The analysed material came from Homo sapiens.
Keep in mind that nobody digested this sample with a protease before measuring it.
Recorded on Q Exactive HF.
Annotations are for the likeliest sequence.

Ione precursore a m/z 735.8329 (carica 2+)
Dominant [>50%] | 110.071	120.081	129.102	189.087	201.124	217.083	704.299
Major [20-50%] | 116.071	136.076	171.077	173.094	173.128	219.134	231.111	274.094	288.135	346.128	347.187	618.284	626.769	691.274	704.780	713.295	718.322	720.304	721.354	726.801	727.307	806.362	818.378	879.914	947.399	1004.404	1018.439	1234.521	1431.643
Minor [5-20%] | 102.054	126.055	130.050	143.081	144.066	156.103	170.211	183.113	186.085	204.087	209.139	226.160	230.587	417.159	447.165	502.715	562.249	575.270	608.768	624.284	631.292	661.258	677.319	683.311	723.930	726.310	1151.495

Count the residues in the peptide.
13 residues in total.

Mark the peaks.
219.13 [y2 +VT]; 217.08 [b2 +SE]; 346.13 [b3 +E]; 447.17 [b4 +T]; 575.27 [b5 +K]; 704.30 [b6 +E]; 947.40 [b8 +NE]; 1004.40 [b9 +G]; 502.72 [b9(2+)]; 1151.50 [b10 +F]; 626.77 [b11(2+) +T]; 102.05 [y1-H2O]; 201.12 [y2-H2O]; 683.31 [y12-H2O(2+)]; 1234.52 [b11-H2O]; 189.09 [a2]; 727.31 [prec-NH3(2+)]; 120.08 [Imm-F]

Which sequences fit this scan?
SEETKENEGFTVT
Reliability: 99%

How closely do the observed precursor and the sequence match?
theoretical_mz=735.8334; error=-0.6 ppm.

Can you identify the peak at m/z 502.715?
The peak at m/z 502.715 is the ion b9(2+), which here means the first 9 residues (SEETKENEG), charge 2+.

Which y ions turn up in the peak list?
y2.

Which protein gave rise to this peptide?
Complement C3 (C3, P01024), residues 1321 to 1333.